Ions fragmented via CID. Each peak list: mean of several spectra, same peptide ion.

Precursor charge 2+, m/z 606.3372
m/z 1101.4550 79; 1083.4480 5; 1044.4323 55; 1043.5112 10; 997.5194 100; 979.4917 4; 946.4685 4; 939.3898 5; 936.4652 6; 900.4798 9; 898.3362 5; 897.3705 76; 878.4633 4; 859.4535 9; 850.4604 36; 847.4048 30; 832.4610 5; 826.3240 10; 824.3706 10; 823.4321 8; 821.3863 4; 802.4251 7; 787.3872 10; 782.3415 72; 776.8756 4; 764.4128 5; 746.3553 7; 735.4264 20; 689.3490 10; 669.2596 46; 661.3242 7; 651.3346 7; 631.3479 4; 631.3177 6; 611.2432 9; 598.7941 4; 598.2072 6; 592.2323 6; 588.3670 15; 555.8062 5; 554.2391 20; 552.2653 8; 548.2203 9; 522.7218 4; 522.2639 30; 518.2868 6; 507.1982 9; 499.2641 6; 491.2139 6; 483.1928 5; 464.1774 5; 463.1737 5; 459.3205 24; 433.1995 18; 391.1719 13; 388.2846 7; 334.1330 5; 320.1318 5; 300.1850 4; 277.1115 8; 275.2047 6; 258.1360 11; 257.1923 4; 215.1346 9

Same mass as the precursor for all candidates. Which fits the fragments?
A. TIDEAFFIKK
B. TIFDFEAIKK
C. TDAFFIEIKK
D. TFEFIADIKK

Answer: B

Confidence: 99%
Peaks accounted for:
997.52 → y8
850.46 → y7
459.32 → y4
735.43 → y6
588.37 → y5
824.37 → b7
215.13 → b2
388.28 → y3
275.20 → y2
499.26 → y8++
555.81 → y9++
832.46 → y7-H2O
463.17 → internal DFEA
257.19 → y2-H2O
979.49 → y8-H2O